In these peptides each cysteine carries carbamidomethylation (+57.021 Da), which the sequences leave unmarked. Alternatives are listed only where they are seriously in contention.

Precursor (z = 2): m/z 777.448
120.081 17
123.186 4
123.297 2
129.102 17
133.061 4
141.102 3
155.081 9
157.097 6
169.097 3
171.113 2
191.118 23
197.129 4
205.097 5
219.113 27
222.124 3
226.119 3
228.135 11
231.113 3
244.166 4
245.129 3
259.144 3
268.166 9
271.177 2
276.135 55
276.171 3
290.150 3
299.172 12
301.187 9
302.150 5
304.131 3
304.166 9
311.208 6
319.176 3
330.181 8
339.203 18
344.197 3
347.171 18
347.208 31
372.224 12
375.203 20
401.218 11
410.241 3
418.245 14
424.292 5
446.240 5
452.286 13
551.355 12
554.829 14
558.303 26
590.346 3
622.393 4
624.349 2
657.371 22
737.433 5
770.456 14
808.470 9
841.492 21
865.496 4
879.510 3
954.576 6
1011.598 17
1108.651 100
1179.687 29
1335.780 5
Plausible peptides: {"AFGVAPGLAIVWAGPK": "near certain, 99%"}
Modifications: none
Monoisotopic mass: 1552.8766 Da
Precursor neutral mass: 1552.881 Da
Peak identities:
120.081,Imm-F
129.102,y1-18
141.102,int AP-28
155.081,int PG
157.097,int GV
169.097,int AP
171.113,int VA
191.118,a2
205.097,int FG
219.113,b2
226.119,int APG
228.135,int GVA
244.166,y2
268.166,int VAP
276.135,b3
301.187,y3
304.166,int FGV
339.203,int APGL
347.208,a4
372.224,y4
375.203,b4
418.245,a5
446.240,b5
452.286,int PGLAI
551.355,int PGLAIV
554.829,y11^2
558.303,y5
590.346,y12^2
657.371,y6
770.456,y7
841.492,y8
879.510,b10-18
954.576,y9
1011.598,y10
1108.651,y11
1179.687,y12
1335.780,y14

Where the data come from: The digesting enzyme was trypsin. For these measurements the instrument was Orbitrap Exploris 480 and fragmentation was done by HCD.